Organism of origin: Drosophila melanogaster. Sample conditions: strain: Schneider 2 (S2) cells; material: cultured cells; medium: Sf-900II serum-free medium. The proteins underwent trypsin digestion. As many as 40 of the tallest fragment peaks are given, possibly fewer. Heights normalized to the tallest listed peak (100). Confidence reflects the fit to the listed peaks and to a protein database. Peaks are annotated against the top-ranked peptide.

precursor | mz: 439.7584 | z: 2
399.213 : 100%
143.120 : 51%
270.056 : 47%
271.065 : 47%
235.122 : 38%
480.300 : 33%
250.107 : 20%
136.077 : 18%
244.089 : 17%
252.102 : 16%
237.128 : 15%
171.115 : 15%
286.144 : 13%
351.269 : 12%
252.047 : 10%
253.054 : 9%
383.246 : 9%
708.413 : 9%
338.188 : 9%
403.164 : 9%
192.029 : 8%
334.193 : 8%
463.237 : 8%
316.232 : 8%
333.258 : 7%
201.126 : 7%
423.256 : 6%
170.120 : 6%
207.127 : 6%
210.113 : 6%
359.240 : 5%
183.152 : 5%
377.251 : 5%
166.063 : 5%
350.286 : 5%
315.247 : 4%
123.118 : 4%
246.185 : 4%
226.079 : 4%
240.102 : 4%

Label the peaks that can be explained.
143.120 a2, 171.115 b2, 246.185 y2, 286.144 b3, 334.193 int(PHV), 383.246 y3, 463.237 int(DIPH), 480.300 y4, 708.413 y6

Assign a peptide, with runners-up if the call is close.
* GLDIPHVK, probability 0.98